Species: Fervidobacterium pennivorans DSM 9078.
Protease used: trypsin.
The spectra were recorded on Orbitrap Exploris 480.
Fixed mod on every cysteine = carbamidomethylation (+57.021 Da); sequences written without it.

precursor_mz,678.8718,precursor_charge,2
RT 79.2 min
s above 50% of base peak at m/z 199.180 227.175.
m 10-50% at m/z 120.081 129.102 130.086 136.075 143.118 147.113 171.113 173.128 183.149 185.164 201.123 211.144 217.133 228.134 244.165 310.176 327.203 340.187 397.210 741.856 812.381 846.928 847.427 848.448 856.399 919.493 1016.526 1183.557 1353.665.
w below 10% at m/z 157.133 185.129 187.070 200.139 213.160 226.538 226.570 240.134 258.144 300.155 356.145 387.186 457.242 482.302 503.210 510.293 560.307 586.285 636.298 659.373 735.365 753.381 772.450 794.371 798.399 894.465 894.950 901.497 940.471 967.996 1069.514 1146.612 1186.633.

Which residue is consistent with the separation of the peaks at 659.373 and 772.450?
Here the gap is 113.077, a match for leucine or isoleucine (L/I) with its residue mass of 113.084.

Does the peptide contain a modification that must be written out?
No, none.

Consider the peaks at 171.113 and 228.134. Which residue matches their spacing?
The gap is 57.021, which matches glycine (G), residue mass 57.021.

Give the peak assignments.
y1 +K = 147.113 | y5 = 560.307 | y6 +V = 659.373 | y7 +L = 772.450 | y8 +E = 901.497 | y9 +D = 1016.526 | y11 +GL = 1186.633 | b2 +VA = 171.113 | b3 +G = 228.134 | y1-H2O = 129.102 | y1-NH3 = 130.086 | y2-H2O = 258.144 | a2 = 143.118 | a3 = 200.139

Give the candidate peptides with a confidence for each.
VAGLDELVANVEK 0.99
Further peaks fit a co-eluting peptide: IIIPLEGINEKPEEFYK, charge 3, m/z 678.04; its peaks: b2 = 227.175 | y2 = 310.176 | y3 = 457.242 | y4 = 586.285 | y6 = 812.381 | y7 = 940.471 | y8 = 1069.514 | y9 = 1183.557 | y11 = 1353.665